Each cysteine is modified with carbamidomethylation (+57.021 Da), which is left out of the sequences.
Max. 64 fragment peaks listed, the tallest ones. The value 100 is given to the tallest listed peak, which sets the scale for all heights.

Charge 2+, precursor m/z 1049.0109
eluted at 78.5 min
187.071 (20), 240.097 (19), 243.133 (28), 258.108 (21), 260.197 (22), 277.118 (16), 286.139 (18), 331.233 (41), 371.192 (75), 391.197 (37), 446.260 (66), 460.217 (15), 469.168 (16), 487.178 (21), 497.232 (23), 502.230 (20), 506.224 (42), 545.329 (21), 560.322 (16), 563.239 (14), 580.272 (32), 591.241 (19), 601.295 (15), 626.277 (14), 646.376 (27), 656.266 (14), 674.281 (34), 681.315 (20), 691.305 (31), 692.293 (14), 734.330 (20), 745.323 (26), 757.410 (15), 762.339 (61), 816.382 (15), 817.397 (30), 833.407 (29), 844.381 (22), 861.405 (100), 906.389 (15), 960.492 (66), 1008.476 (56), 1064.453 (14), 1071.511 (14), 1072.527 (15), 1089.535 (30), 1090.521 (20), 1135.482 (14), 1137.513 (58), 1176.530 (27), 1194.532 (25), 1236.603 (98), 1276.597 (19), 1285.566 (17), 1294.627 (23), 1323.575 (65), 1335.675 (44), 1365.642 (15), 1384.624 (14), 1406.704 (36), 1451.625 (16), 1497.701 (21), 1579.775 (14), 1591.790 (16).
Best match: KFDDGQAVFEGEQTVDALK
Certainty: near certain, 99%
Chemical formula: C92H141N23O33
Monoisotopic mass: 2096.0062 Da
Precursor error: +0.5 ppm
Share of listed intensity explained: 68%
Cleavages seen: 15 of 18
Marked peaks: 861.405 is b8 | 1236.603 is y11 | 446.260 is y4 | 960.492 is y9 | 1323.575 is b12 | 762.339 is b7 | 1137.513 is b10 | 1008.476 is b9 | 1335.675 is y12 | 506.224 is b4 | 331.233 is y3 | 391.197 is b3 | 1406.704 is y13 | 674.281 is b6-NH3 | 691.305 is b6 | 1089.535 is y10 | 833.407 is a8 | 646.376 is y6 | 1176.530 is b11-H2O | 745.323 is b7-NH3 | 1194.532 is b11 | 260.197 is y2 | 844.381 is b8-NH3 | 258.108 is internal EQ | 545.329 is y5 | 187.071 is internal EG | 240.097 is internal EQ-H2O | 286.139 is internal VDA | 277.118 is internal FE | 1451.625 is b13 | 1591.790 is y15 | 1072.527 is y10-NH3 | 757.410 is y7-NH3 | 563.239 is b5 | 1071.511 is y10-H2O

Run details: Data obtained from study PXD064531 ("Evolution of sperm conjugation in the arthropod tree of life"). Experimental condition: organism: Cuerna striata; material: spermatostyles (pooled from several males); extract: SDS-PAGE gel slice, in-gel tryptic digest; fraction: gel slice 2. Digestion of the proteins employed trypsin. Recorded on Orbitrap Fusion Lumos.